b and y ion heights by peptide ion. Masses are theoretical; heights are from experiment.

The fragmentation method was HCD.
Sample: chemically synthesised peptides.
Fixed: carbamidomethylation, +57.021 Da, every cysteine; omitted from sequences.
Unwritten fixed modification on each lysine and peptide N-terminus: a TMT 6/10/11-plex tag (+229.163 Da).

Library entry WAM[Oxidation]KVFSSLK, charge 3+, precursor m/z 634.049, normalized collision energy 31
"545.83","999"(b5^2+)  "619.36","999"(b6^2+)  "663.42","999"(y4)  "810.49","999"(y5)

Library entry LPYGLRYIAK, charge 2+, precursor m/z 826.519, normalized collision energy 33
"343.25","999"(b1)  "376.28","170"(y1)  "440.31","30"(b2)  "447.31","90"(y2)
"560.40","40"(y3)  "603.37","40"(b3)  "638.88","30"(b9^2+)  "655.40","310"(y9^2+)
"660.39","20"(b4)  "723.46","100"(y4)  "773.48","20"(b5)  "929.58","30"(b6)
"1049.67","30"(y7)  "1212.73","20"(y8)  "1276.76","30"(b9)  "1309.78","539"(y9)

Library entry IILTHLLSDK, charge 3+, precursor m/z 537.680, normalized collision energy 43
"343.25","360"(b1)  "376.28","589"(y1)  "404.27","260"(b5^2+)  "456.34","480"(b2)
"460.81","20"(b6^2+)  "471.28","10"(y6^2+)  "491.30","170"(y2)  "569.42","649"(b3)
"578.33","609"(y3)  "670.47","999"(b4)  "691.42","500"(y4)  "804.50","140"(y5)
"807.53","60"(b5)  "941.56","10"(y6)

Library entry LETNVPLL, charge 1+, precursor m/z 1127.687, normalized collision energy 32
"342.24","60"(y3)  "343.25","100"(b1)  "441.31","10"(y4)  "472.30","170"(b2)
"573.34","140"(b3)  "687.39","999"(b4)  "785.44","10"(y7)  "786.46","869"(b5)
"883.51","40"(b6)  "996.59","80"(b7)

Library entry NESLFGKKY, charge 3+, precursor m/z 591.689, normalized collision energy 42
"182.08","90"(y1)  "344.21","609"(b1)  "473.26","729"(b2)  "477.31","170"(y4^2+)
"539.34","579"(y2)  "550.85","120"(y5^2+)  "560.29","999"(b3)  "607.39","90"(y6^2+)
"617.86","160"(b7^2+)  "650.91","290"(y7^2+)  "673.37","829"(b4)  "715.43","170"(y8^2+)
"796.49","420"(b8^2+)  "820.44","430"(b5)  "877.46","320"(b6)  "953.62","310"(y4)
"1100.69","250"(y5)  "1300.80","100"(y7)

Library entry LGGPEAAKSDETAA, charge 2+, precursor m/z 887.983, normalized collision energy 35
"343.25","421"(b1)  "400.28","263"(b2)  "457.30","237"(b3)  "591.87","210"(b8^2+)
"635.38","79"(b9^2+)  "683.39","210"(b5)  "692.90","999"(b10^2+)  "754.43","158"(b6)
"757.42","368"(b11^2+)  "807.94","315"(b12^2+)  "825.47","131"(b7)  "843.46","210"(b13^2+)
"950.50","105"(y7)  "1021.54","105"(y8)  "1092.57","105"(y9)  "1318.67","53"(y11)
"1375.69","53"(y12)  "1432.71","184"(y13)

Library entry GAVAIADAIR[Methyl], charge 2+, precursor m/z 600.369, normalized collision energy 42
"189.13","999"(y1)  "287.19","200"(b1)  "302.22","120"(y2)  "358.23","370"(b2)
"373.26","709"(y3)  "457.30","330"(b3)  "528.33","629"(b4)  "641.42","250"(b5)
"712.46","70"(b6)  "743.44","50"(y7)  "827.48","310"(b7)  "842.51","40"(y8)
"898.52","60"(b8)